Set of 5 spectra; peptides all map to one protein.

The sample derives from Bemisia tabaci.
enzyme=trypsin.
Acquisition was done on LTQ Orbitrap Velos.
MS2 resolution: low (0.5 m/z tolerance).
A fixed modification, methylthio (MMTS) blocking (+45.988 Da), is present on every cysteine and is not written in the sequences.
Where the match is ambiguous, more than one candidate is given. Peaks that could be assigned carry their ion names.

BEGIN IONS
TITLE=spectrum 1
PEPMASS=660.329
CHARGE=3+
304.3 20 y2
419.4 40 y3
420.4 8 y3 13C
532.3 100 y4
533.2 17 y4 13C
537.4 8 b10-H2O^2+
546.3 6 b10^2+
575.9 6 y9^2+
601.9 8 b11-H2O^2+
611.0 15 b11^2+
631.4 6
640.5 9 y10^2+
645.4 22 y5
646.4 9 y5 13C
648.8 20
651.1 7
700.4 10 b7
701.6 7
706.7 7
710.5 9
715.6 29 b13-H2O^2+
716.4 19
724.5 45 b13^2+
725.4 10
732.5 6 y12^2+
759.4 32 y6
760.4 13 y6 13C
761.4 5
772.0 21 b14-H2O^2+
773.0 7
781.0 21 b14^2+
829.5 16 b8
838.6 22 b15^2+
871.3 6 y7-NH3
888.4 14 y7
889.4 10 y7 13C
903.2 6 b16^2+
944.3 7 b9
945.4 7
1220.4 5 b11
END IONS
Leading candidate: AKTQSALEDFENLIDER (almost certain, 99%)

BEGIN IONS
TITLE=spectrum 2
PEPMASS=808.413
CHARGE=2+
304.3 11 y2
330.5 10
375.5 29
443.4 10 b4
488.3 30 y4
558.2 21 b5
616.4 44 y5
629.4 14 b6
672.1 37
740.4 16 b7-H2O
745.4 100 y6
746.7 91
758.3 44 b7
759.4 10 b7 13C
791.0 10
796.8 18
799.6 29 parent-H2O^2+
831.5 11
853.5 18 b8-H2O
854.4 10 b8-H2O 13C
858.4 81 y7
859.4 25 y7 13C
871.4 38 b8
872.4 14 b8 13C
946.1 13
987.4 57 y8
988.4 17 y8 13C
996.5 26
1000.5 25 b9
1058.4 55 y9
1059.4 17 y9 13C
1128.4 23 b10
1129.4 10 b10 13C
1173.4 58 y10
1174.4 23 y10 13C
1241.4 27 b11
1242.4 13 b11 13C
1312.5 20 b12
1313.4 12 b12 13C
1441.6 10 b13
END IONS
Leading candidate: LTDLDAEIEQLAER (almost certain, 99%)

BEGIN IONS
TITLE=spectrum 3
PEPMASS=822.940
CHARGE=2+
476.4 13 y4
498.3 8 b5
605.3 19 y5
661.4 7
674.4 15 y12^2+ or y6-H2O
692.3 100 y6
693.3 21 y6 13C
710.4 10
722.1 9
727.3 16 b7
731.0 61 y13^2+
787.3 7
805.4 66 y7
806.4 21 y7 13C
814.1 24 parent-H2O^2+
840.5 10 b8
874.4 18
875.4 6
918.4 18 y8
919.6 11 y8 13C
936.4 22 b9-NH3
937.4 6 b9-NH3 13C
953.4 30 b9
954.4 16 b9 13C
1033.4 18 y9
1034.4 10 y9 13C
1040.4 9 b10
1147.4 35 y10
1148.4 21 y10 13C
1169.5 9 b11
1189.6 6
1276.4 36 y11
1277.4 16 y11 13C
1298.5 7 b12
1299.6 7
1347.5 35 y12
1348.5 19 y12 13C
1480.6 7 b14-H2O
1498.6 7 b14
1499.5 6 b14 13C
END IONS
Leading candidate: ALLAENDLLSEESIK (almost certain, 99%)

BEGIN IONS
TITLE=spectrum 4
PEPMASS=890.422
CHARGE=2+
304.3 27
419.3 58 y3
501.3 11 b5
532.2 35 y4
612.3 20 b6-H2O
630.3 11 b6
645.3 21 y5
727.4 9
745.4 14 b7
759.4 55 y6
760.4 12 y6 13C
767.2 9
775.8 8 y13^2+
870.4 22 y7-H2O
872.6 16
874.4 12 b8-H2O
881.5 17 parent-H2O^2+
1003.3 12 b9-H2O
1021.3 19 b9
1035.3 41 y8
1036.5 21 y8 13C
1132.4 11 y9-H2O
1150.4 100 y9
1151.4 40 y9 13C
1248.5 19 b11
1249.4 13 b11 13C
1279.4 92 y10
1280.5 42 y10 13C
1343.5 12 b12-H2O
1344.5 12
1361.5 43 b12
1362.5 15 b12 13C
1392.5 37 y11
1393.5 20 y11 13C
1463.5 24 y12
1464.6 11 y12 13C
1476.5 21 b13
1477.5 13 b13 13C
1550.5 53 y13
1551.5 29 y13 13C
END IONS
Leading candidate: TQSALEDFENLIDER (almost certain, 99%)

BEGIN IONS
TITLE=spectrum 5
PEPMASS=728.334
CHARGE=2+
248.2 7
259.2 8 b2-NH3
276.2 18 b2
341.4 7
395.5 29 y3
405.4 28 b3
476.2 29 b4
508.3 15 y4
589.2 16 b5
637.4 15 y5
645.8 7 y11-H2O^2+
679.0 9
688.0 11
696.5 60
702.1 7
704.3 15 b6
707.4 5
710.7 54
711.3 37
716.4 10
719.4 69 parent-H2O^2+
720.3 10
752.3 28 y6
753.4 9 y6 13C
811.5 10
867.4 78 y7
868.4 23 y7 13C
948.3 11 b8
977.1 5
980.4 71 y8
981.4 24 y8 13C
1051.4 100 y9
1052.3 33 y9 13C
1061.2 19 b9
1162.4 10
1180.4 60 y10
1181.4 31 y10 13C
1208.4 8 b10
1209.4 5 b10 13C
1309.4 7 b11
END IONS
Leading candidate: M(+15.99)QEALDDEIFTK (almost certain, 99%)

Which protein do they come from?
Uncharacterized protein (BEMITA_LOCUS2894, A0A9P0A067).

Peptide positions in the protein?
AKTQSALEDFENLIDER (120-136), TQSALEDFENLIDER (122-136), MQEALDDEIFTK (210-221), LTDLDAEIEQLAER (267-280), ALLAENDLLSEESIK (293-307).

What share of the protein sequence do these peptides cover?
Covered residues: 58/319 (18%).